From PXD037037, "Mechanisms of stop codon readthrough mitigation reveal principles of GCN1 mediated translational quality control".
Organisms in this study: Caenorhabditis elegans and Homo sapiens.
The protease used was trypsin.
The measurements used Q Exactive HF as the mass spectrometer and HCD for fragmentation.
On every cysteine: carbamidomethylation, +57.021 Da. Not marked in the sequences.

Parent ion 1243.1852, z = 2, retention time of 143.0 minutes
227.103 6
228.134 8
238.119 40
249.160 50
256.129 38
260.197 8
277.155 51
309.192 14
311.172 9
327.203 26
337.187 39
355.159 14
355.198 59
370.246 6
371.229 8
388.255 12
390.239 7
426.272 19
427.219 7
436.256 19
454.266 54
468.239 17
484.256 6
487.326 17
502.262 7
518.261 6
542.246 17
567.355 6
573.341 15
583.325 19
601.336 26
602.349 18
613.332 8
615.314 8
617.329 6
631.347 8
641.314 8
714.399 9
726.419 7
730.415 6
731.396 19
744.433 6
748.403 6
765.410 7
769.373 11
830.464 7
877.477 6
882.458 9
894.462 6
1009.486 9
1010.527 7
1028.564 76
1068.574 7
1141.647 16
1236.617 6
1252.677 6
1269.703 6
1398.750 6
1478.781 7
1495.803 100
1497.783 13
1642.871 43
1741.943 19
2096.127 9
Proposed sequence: YILPGTVVFPEQLPTVEDVQLK [secure]
Calculated mass: 2484.3516 Da | Precursor error: +1.7 ppm | Protein: MICOS complex subunit MIC13 (CELE_W04C9.2, Q9TZE0) | Taxon: Caenorhabditis elegans | Precursor neutral mass: 2484.356 Da | Order not fixed by the main ion series: Y1-I2, P4-V7, P14-T15, L21-K22
Fragment assignments:
227.103 6 internal-PE
228.134 8 internal-VQ
238.119 40 internal-PGT-H2O
249.160 50 a2
256.129 38 internal-PGT
260.197 8 y2
277.155 51 b2
309.192 14 unknown
311.172 9 unknown
327.203 26 unknown
337.187 39 unknown
355.159 14 internal-PEQ
355.198 59 internal-PGTV
370.246 6 y3-H2O
371.229 8 y3-NH3
388.255 12 y3
390.239 7 b3
426.272 19 unknown
427.219 7 internal-PTVE
436.256 19 unknown
454.266 54 internal-PGTVV
468.239 17 unknown
484.256 6 unknown
487.326 17 y4
502.262 7 unknown
518.261 6 unknown
542.246 17 internal-PTVED
567.355 6 unknown
573.341 15 unknown
583.325 19 unknown
601.336 26 internal-PGTVVF
602.349 18 y5
613.332 8 unknown
615.314 8 unknown
617.329 6 unknown
631.347 8 unknown
641.314 8 internal-PTVEDV
714.399 9 unknown
726.419 7 b7-H2O
730.415 6 unknown
731.396 19 y6
744.433 6 b7
748.403 6 y13^2
765.410 7 unknown
769.373 11 unknown
830.464 7 y7
877.477 6 unknown
882.458 9 unknown
894.462 6 unknown
1009.486 9 unknown
1010.527 7 unknown
1028.564 76 y9
1068.574 7 unknown
1141.647 16 y10
1236.617 6 unknown
1252.677 6 y11-NH3
1269.703 6 y11
1398.750 6 y12
1478.781 7 y13-NH3
1495.803 100 y13
1497.783 13 unknown
1642.871 43 y14
1741.943 19 y15
2096.127 9 y19